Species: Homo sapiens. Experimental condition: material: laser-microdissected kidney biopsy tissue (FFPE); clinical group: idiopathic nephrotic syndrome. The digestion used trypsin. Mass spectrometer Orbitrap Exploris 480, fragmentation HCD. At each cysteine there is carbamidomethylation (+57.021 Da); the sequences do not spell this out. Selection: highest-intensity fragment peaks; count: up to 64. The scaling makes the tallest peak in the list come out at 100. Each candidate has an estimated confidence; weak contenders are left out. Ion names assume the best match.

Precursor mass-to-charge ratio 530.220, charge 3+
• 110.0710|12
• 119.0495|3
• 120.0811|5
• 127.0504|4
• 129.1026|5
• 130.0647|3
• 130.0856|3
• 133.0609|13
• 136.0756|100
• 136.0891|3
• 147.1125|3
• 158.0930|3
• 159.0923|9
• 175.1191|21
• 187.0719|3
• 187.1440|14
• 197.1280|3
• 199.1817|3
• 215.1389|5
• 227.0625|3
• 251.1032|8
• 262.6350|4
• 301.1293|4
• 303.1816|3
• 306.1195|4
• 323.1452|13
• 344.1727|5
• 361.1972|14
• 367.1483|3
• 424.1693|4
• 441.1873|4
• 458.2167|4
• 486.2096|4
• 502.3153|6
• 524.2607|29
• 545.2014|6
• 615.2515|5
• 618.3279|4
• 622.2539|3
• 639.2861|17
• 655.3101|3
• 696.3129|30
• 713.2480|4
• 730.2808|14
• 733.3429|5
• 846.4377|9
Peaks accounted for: y1 +R 175.1191, y2 +W 361.1972, y3 +Y 524.2607, y3²⁺ 262.6350, y4 +D 639.2861, y5 +G 696.3129, b3 +ANH 323.1452, b4 +Y 486.2096, b5 +E 615.2515, b6 +D 730.2808, y2-NH3 344.1727, y4-NH3 622.2539, b3-NH3 306.1195, b6-NH3 713.2480, a2 158.0930, a4 458.2167, int. HY 301.1293, int. HYED 545.2014, imm H 110.0710, imm Y 136.0756, imm W 159.0923
Sequences that fit:
1) ANHYEDYGDYWR (very strong)
Mods: none | Molecular formula: C72H89N19O23 | Theoretical neutral mass: 1587.6379 Da | Matched intensity: 72% | From protein: Angiotensin-converting enzyme 2 (ACE2, Q9BYF1) | Measured neutral mass: 1587.638 Da | Residues whose order the peaks leave open: A1-H3